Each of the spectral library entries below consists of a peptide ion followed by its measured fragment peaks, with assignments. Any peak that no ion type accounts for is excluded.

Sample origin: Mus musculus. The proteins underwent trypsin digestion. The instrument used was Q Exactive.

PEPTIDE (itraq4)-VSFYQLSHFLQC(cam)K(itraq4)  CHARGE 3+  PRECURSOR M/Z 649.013
110.071/100% imm H
692.389/79% y4
769.401/75% b5
839.457/73% y5
451.246/68% y2
478.279/57% b3
641.342/56% b4
562.278/48% y3-NH3
291.215/40% y1
136.076/35% imm Y
579.305/34% y3
951.507/33% b7-H2O
120.081/26% imm F
882.485/25% b6
145.108/24% tag ion
969.518/23% b7
1063.547/22% y7
976.517/21% y6
613.350/20% a4
561.294/18% y3-H2O
544.786/17% b8-H2O^2+
292.129/16% int YQ
450.282/16% a3
225.098/15% int SH
488.762/14% y6^2+
285.135/13% int HF
197.103/12% int SH-CO
553.792/12% b8^2+
244.177/12% b1
257.140/12% int HF-CO
741.408/10% a5
331.210/9% b2
460.269/9% b3-H2O
372.166/9% int SHF
1176.633/8% y8
101.071/8% imm Q
207.113/8% int SF-CO
216.182/8% a1
627.326/7% b9^2+
235.108/6% int SF
485.253/6% int LSHF
434.217/5% y2-NH3
851.431/5% y12^2+
242.150/5% int QL
532.278/4% y7^2+
822.430/4% y5-NH3
398.171/4% int SFY
734.382/4% y10^2+
644.339/4% y9-NH3^2+
526.231/3% int SFYQ
338.183/3% y4-NH3^2+
207.088/3% int SH-H2O
675.364/3% y4-NH3
941.525/3% a7
439.198/3% int FYQ
Reliability: 99%

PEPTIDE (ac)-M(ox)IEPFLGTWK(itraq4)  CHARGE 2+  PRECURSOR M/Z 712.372
190.053/100% b1
992.567/32% y7
291.215/30% y1
635.363/28% y4
477.294/27% y2
748.448/21% y5
120.081/21% imm F
217.133/19% int PF-CO
245.128/16% int PF
303.136/14% b2
243.134/11% int IE
145.108/11% tag ion
578.342/10% y3
617.352/8% y4-H2O
895.515/8% y6
215.139/8% int IE-CO
159.092/7% imm W
358.212/5% int PFL
974.559/4% y7-H2O
162.058/4% a1
730.437/4% y5-H2O
275.143/3% a2
227.103/3% int EP
340.188/3% int IEP
233.165/3% int FL-CO
432.180/3% b3
460.267/2% y2-NH3
261.159/2% int FL
104.053/2% imm M
415.235/2% int PFLG
1103.600/2% y8-H2O
102.055/2% imm E
209.092/2% int EP-H2O
Reliability: 99%

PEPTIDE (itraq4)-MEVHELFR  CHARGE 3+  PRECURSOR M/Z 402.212
110.071/100% imm H
175.119/95% y1
405.192/51% b2
120.081/41% imm F
305.160/41% y2-NH3
564.314/38% y4
504.261/32% b3
435.271/28% y3
145.108/25% tag ion
322.187/24% y2
158.092/24% y1-NH3
476.266/12% a3
276.150/12% b1
274.151/11% y4-NH3^2+
377.198/11% a2
321.163/10% b4^2+
215.139/10% int EL-CO
102.055/10% imm E
546.303/9% y4-H2O
351.189/8% y5^2+
701.373/7% y5
112.087/6% imm R-NH3
267.108/5% int HE
243.134/5% int EL
248.155/5% a1
385.685/4% b5^2+
418.244/3% y3-NH3
157.108/3% y1-H2O
239.114/3% int HE-CO
Reliability: 99%

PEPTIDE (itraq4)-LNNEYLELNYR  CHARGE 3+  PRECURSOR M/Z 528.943
136.076/100% imm Y
615.322/83% b4
694.352/57% y5
175.119/54% y1
565.310/42% y4
807.437/40% y6
486.280/31% b3
778.385/29% b5
145.109/24% tag ion
158.092/16% y1-NH3
452.225/15% y3
102.055/13% imm E
587.327/12% a4
258.193/11% b1
435.199/11% y3-NH3
338.182/11% y2
970.499/10% y7
676.343/10% y5-H2O
372.236/9% b2
321.155/8% y2-NH3
458.283/7% a3
750.389/7% a5
243.134/6% int LE
215.139/6% int LE-CO
230.199/5% a1
891.470/5% b6
Reliability: 99%

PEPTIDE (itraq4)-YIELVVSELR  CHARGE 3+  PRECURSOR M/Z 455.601
550.299/100% b3
504.277/70% y4
603.346/67% y5
288.203/48% y2
663.383/42% b4
175.119/29% y1
308.172/28% b1
145.108/20% tag ion
421.256/19% b2
185.165/17% int LV-CO
158.092/12% y1-NH3
522.303/11% a3
213.160/10% int LV
217.082/10% int SE
271.176/10% y2-NH3
417.246/10% y3
102.055/9% imm E
635.390/9% a4
280.178/8% a1
136.076/7% imm Y
702.414/7% y6
487.251/6% y4-NH3
189.087/5% int SE-CO
342.201/5% int ELV
215.139/5% int IE-CO
762.454/4% b5
393.263/4% a2
243.133/4% int IE
330.165/4% int SEL
585.335/4% y5-H2O
112.087/3% imm R-NH3
225.124/3% int IE-H2O
Reliability: 99%